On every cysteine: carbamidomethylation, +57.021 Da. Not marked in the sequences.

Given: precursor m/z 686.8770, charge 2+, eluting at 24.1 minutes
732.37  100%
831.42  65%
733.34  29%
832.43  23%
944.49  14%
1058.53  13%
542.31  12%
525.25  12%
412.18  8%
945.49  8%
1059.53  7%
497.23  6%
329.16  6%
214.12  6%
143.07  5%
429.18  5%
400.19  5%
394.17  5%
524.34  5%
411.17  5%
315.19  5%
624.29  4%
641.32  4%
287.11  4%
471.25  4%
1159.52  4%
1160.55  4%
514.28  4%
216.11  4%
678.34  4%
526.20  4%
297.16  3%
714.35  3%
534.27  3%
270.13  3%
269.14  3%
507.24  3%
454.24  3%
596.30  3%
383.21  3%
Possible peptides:
1. AAATNIVPTSTGAAK	99%
PTMs: none; Elemental formula: C58H101N17O21; Bond coverage: 7 of 14; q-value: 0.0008; Residues the ladder does not order: P8-T9, S10-K15
Fragment matches:
732.37  100% y8
831.42  65% y9
733.34  29% y8 isotope
832.43  23% y9 isotope
944.49  14% y10
1058.53  13% y11
542.31  12% b6
525.25  12% b6-NH3
412.18  8% b5-NH3
945.49  8% y10 isotope
1059.53  7% y11 isotope
497.23  6% ?
329.16  6% y4-NH3
214.12  6% b3
143.07  5% b2
429.18  5% ?
400.19  5% ?
394.17  5% ?
524.34  5% b6-H2O
411.17  5% b5-H2O
315.19  5% b4
624.29  4% b7-NH3
641.32  4% b7
287.11  4% a4
471.25  4% ?
1159.52  4% y12
1160.55  4% ?
514.28  4% a6
216.11  4% ?
678.34  4% ?
526.20  4% b6-NH3 isotope
297.16  3% b4-H2O
714.35  3% y8-H2O
534.27  3% y6
270.13  3% ?
269.14  3% ?
507.24  3% ?
454.24  3% ?
596.30  3% ?
383.21  3% ?

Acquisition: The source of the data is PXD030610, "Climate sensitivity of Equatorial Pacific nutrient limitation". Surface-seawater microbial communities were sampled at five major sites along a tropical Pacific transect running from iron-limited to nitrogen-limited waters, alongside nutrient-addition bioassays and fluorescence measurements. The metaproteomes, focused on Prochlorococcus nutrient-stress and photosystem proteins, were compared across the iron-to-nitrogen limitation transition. Sample details: organism: marine plankton community; material: filtered near-surface seawater particles. For digestion, trypsin was used. Instrument of acquisition: Orbitrap Fusion. The fragment scans are low resolution (about ±0.5 m/z).